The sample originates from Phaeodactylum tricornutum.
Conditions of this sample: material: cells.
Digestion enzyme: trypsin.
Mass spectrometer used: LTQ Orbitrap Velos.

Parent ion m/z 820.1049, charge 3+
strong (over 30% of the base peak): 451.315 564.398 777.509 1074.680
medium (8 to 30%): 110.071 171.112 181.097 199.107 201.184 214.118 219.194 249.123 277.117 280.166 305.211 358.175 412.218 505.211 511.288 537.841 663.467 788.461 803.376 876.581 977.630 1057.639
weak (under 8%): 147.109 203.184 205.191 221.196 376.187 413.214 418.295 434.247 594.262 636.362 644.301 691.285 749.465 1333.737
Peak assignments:
451.315 y(1) +K[iTRAQ8plex]
564.398 y(2) +I
663.467 y(3) +V
777.509 y(4) +N
876.581 y(5) +V
977.630 y(6) +T
1074.680 y(7) +P
537.841 y(7)++
277.117 b(2) +EF
376.187 b(3) +V
594.262 b(5) +M[Oxidation]A
1057.639 y(7)-NH3
358.175 b(3)-H2O
505.211 b(4)-H2O
644.301 b(6)-CH4SO
803.376 b(7)-H2O
249.123 a(2)
171.112 PT-CO internal
181.097 PT-H2O internal
199.107 PT internal
214.118 VN internal
412.218 PTVN internal
413.214 ANLN internal
511.288 PTVNV internal
305.211 intact tag
Call: EFVM[Oxidation]ANLNTNSFPTVNVIK[iTRAQ8plex] (firm, 99%)
Calculated mass: 2457.2881 Da
Precursor mass error: +2.0 ppm
Share of listed intensity explained: 81%
Cleavages seen: 10 of 18
From protein: Thioredoxin domain-containing protein (PTTT1_LOCUS42980, A0A8J9TVJ6)
Protein positions: 82-100
Observed mass: 2457.293 Da
Order not fixed by the main ion series: E1-F2, M4-A5, N6-F12